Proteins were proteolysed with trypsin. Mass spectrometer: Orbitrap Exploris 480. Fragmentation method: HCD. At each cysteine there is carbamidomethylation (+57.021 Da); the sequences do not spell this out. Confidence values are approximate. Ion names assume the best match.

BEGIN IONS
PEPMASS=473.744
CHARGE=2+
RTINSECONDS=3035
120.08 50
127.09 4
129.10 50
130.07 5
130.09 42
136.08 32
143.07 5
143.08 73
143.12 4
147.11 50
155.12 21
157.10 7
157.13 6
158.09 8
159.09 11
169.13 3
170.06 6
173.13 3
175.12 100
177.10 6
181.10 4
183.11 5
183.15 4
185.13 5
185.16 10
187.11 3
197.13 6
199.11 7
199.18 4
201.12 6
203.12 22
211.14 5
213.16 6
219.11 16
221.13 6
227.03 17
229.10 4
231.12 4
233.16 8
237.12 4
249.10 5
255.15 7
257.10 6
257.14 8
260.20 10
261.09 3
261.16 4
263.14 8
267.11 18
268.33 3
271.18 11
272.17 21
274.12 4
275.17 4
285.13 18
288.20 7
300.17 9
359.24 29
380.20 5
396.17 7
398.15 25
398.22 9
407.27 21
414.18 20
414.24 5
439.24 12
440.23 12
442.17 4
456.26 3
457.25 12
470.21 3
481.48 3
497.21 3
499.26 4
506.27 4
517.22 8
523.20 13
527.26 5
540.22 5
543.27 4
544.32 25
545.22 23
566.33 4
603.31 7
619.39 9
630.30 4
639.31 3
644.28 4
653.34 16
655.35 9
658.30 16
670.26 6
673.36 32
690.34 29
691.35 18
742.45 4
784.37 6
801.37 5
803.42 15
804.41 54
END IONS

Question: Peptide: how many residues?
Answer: Residues: 7.

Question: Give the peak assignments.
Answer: 147.11 y1+ +K, 260.20 y2+ +I, 407.27 y3+ +F, 544.32 y4+ +H, 673.36 y5+ +E, 804.41 y6+ +M, 143.08 b1+ +[+43.0058]-V, 274.12 b2+ +M, 540.22 b4+ +EH, 129.10 y1-H2O+, 130.09 y1-NH3+, 655.35 y5-H2O+, 396.17 int EHF-H2O, 398.15 int MEH, 398.22 int HFI, 414.18 int EHF, 545.22 int MEHF, 120.08 immonium F

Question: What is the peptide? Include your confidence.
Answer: [+43.0058]-VMEHFIK [90%]

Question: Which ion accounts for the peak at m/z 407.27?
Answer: Ion y3+ is the peak at m/z 407.27: the last 3 residues (FIK), charge 1+.

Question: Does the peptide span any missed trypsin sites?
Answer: Missed sites: 0.